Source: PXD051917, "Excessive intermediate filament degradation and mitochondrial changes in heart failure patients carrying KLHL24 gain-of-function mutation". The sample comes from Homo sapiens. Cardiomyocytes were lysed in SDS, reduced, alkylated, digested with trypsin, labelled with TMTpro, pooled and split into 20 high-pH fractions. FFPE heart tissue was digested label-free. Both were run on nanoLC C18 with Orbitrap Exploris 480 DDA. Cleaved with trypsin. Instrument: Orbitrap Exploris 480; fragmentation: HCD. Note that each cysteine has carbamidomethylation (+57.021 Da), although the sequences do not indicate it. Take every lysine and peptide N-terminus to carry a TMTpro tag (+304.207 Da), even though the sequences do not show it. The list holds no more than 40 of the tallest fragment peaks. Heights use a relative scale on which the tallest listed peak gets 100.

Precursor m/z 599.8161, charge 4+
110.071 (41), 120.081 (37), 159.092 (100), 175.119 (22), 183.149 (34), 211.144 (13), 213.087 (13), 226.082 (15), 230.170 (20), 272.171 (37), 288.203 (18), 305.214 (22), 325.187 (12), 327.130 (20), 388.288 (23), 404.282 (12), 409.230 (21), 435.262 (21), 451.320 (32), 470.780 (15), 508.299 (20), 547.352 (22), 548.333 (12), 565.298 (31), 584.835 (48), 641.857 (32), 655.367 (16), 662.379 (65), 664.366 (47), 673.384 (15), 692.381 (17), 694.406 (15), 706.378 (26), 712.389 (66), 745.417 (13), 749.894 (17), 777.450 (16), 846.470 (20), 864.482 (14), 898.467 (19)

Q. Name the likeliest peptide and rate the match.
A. VPRPDALDNESWGFVHPR (99%)

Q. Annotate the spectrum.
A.
m/z 110.071: Imm-H
m/z 120.081: Imm-F
m/z 159.092: Imm-W
m/z 175.119: y1
m/z 213.087: int. PD
m/z 272.171: y2
m/z 305.214: cleaved tag
m/z 404.282: b1
m/z 409.230: y3
m/z 435.262: b5^2
m/z 470.780: b6^2
m/z 508.299: y4
m/z 584.835: b8^2
m/z 641.857: b9^2
m/z 655.367: y5
m/z 706.378: b10^2
m/z 712.389: y6
m/z 749.894: b11^2
m/z 898.467: y7

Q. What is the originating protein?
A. Reticulophagy regulator 3 (RETREG3, Q86VR2), residues 116 to 133.